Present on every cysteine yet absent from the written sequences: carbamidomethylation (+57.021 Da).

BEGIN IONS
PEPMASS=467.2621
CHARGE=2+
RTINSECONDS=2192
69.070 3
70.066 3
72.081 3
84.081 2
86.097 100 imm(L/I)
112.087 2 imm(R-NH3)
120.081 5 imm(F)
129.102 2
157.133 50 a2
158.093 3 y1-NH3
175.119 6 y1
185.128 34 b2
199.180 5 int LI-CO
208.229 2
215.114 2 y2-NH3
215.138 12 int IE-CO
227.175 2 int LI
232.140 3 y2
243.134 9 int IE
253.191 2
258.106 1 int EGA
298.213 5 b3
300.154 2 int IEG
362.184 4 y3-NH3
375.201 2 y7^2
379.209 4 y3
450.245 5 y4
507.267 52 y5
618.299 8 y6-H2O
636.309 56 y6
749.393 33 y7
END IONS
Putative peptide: ALIEGAFGR
ID confidence: 99%
Close rivals: none in contention
Formula: C42H68N12O12
Calculated monoisotopic mass: 932.5080 Da
Mass error: +1.8 ppm
Intensity explained: 96%
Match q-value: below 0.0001

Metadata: This one is from Burkholderia sp. H5.7(2011). The proteins underwent trypsin digestion. The spectra were recorded on Q Exactive.